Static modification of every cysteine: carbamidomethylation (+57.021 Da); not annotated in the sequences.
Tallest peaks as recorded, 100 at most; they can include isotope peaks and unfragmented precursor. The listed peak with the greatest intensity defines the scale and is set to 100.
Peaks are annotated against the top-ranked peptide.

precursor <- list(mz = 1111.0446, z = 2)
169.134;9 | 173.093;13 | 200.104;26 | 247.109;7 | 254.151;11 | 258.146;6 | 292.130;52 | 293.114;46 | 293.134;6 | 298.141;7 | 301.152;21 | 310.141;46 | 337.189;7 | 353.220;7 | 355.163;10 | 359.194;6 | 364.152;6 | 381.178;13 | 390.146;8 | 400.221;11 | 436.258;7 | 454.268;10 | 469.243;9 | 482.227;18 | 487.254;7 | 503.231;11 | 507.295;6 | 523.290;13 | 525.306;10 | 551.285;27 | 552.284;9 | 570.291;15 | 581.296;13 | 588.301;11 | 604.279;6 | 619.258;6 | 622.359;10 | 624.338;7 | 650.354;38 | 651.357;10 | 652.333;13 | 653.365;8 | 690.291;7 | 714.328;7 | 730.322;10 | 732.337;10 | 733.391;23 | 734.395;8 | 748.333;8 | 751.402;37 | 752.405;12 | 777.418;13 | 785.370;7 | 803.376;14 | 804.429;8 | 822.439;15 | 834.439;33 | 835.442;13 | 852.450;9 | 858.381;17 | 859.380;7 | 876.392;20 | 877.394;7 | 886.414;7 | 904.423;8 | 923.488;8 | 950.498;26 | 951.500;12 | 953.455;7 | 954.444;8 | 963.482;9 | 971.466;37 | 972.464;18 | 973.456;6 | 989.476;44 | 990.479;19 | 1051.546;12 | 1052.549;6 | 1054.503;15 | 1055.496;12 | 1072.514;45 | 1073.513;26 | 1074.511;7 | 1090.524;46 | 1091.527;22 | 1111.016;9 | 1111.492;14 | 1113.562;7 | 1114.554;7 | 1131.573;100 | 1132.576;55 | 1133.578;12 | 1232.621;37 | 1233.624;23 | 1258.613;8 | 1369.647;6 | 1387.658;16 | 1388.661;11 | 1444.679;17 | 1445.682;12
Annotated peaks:
310.141: y2 +QY
381.178: y3 +A
482.227: y4 +T
581.296: y5 +V
777.418: y7 +PV
834.439: y8 +G
963.482: y9 +E
1131.573: y11 +PA
1232.621: y12 +T
258.146: b3 +SVA
359.194: b4 +T
487.254: b5 +Q
588.301: b6 +T
748.333: b7 +C
876.392: b8 +Q
989.476: b9 +I
1090.524: b10 +T
1258.613: b12 +PA
1387.658: b13 +E
1444.679: b14 +G
292.130: y2-H2O
293.114: y2-NH3
364.152: y3-NH3
1113.562: y11-H2O
1114.554: y11-NH3
469.243: b5-H2O
570.291: b6-H2O
730.322: b7-H2O
858.381: b8-H2O
971.466: b9-H2O
1072.514: b10-H2O
1369.647: b13-H2O
173.093: AT internal
200.104: AQ internal
254.151: GPV internal
298.141: PAE internal
301.152: ATQ internal
353.220: GPVV internal
355.163: PAEG internal
390.146: QTC internal
400.221: VATQ internal
503.231: TCQI internal
551.285: PAEGPV internal
293.134: y2-H2O iso1
552.284: PAEGPV internal iso1
835.442: y8 iso1
859.380: b8-H2O iso1
877.394: b8 iso1
972.464: b9-H2O iso1
990.479: b9 iso1
1073.513: b10-H2O iso1
1074.511: b10-H2O iso2
1091.527: b10 iso1
1132.576: y11 iso1
1133.578: y11 iso2
1233.624: y12 iso1
1388.661: b13 iso1
1445.682: b14 iso1
Sequence: SVATQTCQITPAEGPVVTAQY (prob. 99%)
Modifications: only the fixed ones; Share of listed intensity explained: 70%; Bond coverage: 15 of 20; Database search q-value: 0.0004; From protein: Kininogen-1 (KNG1, P01042); Location: 120-140; Measured neutral mass: 2220.075 Da

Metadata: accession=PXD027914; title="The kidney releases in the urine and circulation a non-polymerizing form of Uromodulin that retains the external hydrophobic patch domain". Organism of origin: Homo sapiens. Digestion protease: chymotrypsin. Dissociation method: HCD.